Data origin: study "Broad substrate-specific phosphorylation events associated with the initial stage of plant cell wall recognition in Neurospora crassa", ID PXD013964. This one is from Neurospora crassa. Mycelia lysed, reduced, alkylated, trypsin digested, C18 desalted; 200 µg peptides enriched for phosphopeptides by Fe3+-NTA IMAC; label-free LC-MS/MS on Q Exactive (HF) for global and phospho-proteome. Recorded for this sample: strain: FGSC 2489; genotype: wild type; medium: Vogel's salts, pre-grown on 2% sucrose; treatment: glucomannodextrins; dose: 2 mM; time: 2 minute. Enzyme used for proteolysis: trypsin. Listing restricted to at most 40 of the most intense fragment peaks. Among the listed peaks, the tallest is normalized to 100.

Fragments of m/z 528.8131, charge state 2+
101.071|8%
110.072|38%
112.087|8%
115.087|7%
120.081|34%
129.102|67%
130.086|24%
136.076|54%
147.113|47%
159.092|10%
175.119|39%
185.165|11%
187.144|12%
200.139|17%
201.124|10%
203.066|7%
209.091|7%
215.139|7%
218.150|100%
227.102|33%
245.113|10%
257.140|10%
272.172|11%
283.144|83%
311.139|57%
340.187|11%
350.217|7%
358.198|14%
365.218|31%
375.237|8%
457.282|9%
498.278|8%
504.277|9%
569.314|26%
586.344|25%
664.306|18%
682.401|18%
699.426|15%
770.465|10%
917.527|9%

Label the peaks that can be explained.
{"y_1": 175.119, "y_2": 272.172, "y_5": 586.344, "y_6": 699.426, "y_6++": 350.217, "y_8++": 457.282, "b_2": 245.113, "b_3": 358.198, "y_4-NH3": 498.278, "y_5-NH3": 569.314, "y_6-NH3": 682.401, "b_2-H2O": 227.102, "b_3-H2O": 340.187, "imm(R-NH3)": 112.087}

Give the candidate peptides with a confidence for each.
(+42.01)-TTLIASRPR
Posterior probability: 99%

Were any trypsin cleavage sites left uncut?
None.

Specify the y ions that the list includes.
y1, y2, y5, y6 and y8.

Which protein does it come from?
Chromosome segregation protein (mus-27, Q1K8G8), residues 2 to 10.

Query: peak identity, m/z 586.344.
m/z 586.344 is identified as y_5, representing the last 5 residues (ASRPR), charge 1+.